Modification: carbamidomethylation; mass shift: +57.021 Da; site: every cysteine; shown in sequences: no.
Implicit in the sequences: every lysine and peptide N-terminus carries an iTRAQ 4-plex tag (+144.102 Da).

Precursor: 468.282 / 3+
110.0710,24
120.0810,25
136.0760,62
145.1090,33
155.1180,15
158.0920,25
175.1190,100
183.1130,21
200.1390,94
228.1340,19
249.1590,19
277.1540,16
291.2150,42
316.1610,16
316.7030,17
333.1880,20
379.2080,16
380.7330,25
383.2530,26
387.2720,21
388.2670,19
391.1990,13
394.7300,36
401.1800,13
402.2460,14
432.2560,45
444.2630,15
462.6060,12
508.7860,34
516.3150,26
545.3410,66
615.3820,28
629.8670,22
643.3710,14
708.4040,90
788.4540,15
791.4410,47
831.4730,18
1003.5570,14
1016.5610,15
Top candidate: VRPYQVELVR 0.99
Modified residues: only the fixed ones
Chemical formula: C61[13C]3H107N18[15N]O16
Share of listed intensity explained: 41%
Backbone bonds with an ion: 5 of 9
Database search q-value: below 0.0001
Protein match: Elongator complex protein 3 (Elp3, Q9CZX0)
Organism: Mus musculus
Fragment assignments: immonium Y (136.0760), cleaved tag (145.1090), y1-NH3 (158.0920), y1 (175.1190), b2-NH3 (383.2530), y3 (387.2720), int YQV (391.1990), b5^2+ (394.7300), b6^2+ (444.2630), p-NH3^3+ (462.6060), b7^2+ (508.7860), y4 (516.3150), y5 (615.3820), b4-NH3 (643.3710), b5 (788.4540), y8 (1003.5570), b7 (1016.5610)

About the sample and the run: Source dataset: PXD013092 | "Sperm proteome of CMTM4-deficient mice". organism=Mus musculus. The digestion used trypsin. Recorded on Q Exactive.